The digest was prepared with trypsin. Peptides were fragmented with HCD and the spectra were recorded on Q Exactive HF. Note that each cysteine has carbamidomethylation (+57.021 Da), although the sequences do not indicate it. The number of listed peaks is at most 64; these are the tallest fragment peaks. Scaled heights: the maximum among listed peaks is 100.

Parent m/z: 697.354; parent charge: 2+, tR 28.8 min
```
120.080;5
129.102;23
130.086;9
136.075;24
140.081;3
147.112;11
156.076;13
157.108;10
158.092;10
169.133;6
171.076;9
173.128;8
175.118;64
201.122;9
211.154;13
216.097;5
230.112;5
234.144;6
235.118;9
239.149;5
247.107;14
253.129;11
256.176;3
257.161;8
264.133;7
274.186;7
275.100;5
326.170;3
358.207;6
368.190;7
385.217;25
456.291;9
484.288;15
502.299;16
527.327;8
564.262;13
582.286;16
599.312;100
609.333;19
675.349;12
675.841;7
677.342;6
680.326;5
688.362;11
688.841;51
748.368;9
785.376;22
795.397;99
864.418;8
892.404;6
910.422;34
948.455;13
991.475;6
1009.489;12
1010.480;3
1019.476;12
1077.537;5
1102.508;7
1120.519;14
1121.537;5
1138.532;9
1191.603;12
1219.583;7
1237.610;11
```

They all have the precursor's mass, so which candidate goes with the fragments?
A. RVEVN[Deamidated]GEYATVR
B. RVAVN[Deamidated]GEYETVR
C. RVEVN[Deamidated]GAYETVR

Answer: A (RVEVN[Deamidated]GEYATVR).

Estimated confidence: very strong
Fragment matches: imm(Y) 136.075; y1-H2O 157.108; y1-NH3 158.092; internal TV-CO 173.128; y1 175.118; internal TV 201.122; b2-NH3 239.149; b2 256.176; y2-NH3 257.161; y2 274.186; y3-NH3 358.207; b3-NH3 368.190; b3 385.217; a4 456.291; b4 484.288; b5-NH3 582.286; b5 599.312; y5 609.333; p-NH3²⁺ 688.841; b7 785.376; y7 795.397; y8 910.422; y9-H2O 991.475; y9 1009.489; b9 1019.476; b10-H2O 1102.508; b10 1120.519; y10 1138.532; a11 1191.603; b11 1219.583; y11 1237.610